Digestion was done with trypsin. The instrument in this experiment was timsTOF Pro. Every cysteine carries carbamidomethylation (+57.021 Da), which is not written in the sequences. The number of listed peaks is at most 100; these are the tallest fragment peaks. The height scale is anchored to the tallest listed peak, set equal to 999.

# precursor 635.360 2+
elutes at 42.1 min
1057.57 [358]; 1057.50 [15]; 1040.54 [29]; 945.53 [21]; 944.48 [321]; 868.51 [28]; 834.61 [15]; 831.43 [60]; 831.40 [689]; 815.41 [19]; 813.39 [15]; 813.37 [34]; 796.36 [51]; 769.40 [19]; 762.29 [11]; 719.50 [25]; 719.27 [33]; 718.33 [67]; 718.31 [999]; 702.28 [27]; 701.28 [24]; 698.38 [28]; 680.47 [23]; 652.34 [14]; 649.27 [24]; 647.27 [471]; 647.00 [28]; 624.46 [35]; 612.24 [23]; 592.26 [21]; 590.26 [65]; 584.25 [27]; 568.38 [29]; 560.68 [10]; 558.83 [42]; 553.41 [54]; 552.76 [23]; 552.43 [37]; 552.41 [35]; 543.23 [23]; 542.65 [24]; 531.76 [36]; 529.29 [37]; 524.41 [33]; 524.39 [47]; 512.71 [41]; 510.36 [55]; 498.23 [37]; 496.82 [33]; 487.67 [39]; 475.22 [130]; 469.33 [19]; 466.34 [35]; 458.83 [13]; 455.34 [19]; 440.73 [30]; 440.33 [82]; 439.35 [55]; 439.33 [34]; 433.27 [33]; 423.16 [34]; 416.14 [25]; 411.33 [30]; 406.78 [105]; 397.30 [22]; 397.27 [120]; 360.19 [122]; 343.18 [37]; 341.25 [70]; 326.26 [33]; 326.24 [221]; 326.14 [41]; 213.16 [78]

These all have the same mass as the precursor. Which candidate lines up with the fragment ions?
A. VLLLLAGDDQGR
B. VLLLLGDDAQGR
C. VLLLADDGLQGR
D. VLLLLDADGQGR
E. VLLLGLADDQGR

The answer is A, VLLLLAGDDQGR. The b and y ion matches total 14 for A, 10 for B, 9 for C, 10 for D and 11 for E.

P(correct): 99%
Annotated peaks:
y3: 360.19
y4: 475.22
y5: 590.26
y6: 647.27
y7: 718.31
y8: 831.40
y9: 944.48
y10: 1057.57
y10++: 529.29
b2: 213.16
b3: 326.24
b4: 439.33
b5: 552.41
b7: 680.47
y3-NH3: 343.18
y7-NH3: 701.28
y8-H2O: 813.39
y10-NH3: 1040.54
a4: 411.33
internal GDDQ: 416.14